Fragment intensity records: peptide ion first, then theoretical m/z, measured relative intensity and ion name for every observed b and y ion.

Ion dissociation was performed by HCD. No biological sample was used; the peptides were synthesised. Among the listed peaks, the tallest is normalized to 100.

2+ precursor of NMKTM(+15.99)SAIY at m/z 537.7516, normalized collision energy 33
182.081/100 (y1)
246.091/11 (b2)
295.165/24 (y2)
311.638/4 (b5²⁺)
355.154/27 (b6²⁺)
374.186/4 (b3)
390.673/9 (b7²⁺)
475.233/6 (b4)
622.269/6 (b5)
709.301/30 (b6)
780.338/49 (b7)
829.412/12 (y7)
893.422/9 (b8)
960.453/2 (y8)

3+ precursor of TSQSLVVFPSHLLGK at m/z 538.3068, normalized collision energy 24
147.113/3 (y1)
189.087/51 (b2)
204.134/10 (y2)
317.146/6 (b3)
317.218/5 (y3)
376.227/60 (y7²⁺)
404.178/9 (b4)
430.302/3 (y4)
449.761/53 (y8²⁺)
499.295/28 (y9²⁺)
517.262/9 (b5)
548.829/34 (y10²⁺)
567.361/4 (y5)
605.371/17 (y11²⁺)
616.330/17 (b6)
648.887/58 (y12²⁺)
654.393/8 (y6)
705.393/4 (b13²⁺)
712.917/49 (y13²⁺)
715.398/14 (b7)
751.446/100 (y7)
756.433/17 (y14²⁺)
862.467/1 (b8)
898.515/40 (y8)
997.583/23 (y9)
1096.651/7 (y10)
1209.735/2 (y11)
1296.767/1 (y12)

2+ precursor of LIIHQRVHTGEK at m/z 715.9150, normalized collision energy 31
147.113/14 (y1)
227.175/50 (b2)
333.177/29 (y3)
434.225/57 (y4)
477.318/14 (b4)
499.306/14 (b8²⁺)
546.289/71 (y9²⁺)
571.283/21 (y5)
578.341/14 (b10²⁺)
602.831/100 (y10²⁺)
605.377/7 (b5)
642.862/71 (b11²⁺)
659.373/21 (y11²⁺)
761.478/21 (b6)
826.453/21 (y7)
860.547/21 (b7)
954.512/36 (y8)
997.605/43 (b8)
1091.570/57 (y9)
1204.655/21 (y10)